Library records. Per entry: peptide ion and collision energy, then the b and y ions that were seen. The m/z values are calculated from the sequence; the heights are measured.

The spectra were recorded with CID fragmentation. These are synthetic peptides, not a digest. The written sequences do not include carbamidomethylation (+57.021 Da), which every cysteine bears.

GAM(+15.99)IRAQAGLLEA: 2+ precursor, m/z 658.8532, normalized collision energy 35
219.098 2 y2
332.182 8 y3
445.266 4 y4
493.266 14 b10++
502.287 5 y5
545.286 7 b5
549.808 41 b11++
573.324 8 y6
594.824 1 y11++
614.329 100 b12++
616.324 7 b6
701.383 1 y7
744.382 13 b7
772.420 4 y8
815.419 11 b8
872.441 5 b9
928.521 3 y9
985.525 26 b10
1098.609 21 b11

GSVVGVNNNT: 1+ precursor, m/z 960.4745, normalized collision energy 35
343.198 3 b4
400.219 4 b5
462.194 33 y4
499.287 26 b6
561.263 10 y5
613.330 11 b7
618.284 62 y6
717.353 100 y7
727.373 21 b8
816.421 23 y8
841.416 42 b9

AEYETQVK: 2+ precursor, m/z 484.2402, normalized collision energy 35
147.113 1 y1
201.087 35 b2
246.181 3 y2
364.150 7 b3
374.240 2 y3
384.200 19 y6++
448.722 2 y7++
475.287 33 y4
493.193 2 b4
594.241 2 b5
604.330 18 y5
722.299 2 b6
767.393 100 y6
821.368 6 b7

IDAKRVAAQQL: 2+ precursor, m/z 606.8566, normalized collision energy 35
229.118 3 b2
260.160 7 y2
300.155 2 b3
388.219 3 y3
413.251 2 b8++
428.250 1 b4
457.283 3 y8++
459.256 5 y4
477.280 5 b9++
492.801 100 y9++
530.293 5 y5
541.309 35 b10++
550.315 22 y10++
584.352 15 b5
629.362 3 y6
683.420 7 b6
754.457 18 b7
785.463 8 y7
825.494 18 b8
913.558 2 y8
953.553 23 b9
984.595 2 y9

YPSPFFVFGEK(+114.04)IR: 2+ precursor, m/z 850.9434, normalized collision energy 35
261.123 5 b2
288.203 4 y2
348.155 12 b3
481.775 1 y7++
530.341 25 y3
555.309 5 y8++
592.277 5 b5
628.843 6 y9++
659.383 13 y4
677.369 68 y10++
707.346 6 b11++
716.405 77 y5
720.885 58 y11++
739.345 13 b6
769.412 33 y12++
838.413 14 b7
863.473 100 y6
962.542 54 y7
985.482 9 b8
1042.503 2 b9
1109.610 45 y8
1171.546 6 b10
1256.679 10 y9
1353.731 44 y10
1413.684 3 b11
1440.763 26 y11
1526.768 6 b12
1537.816 1 y12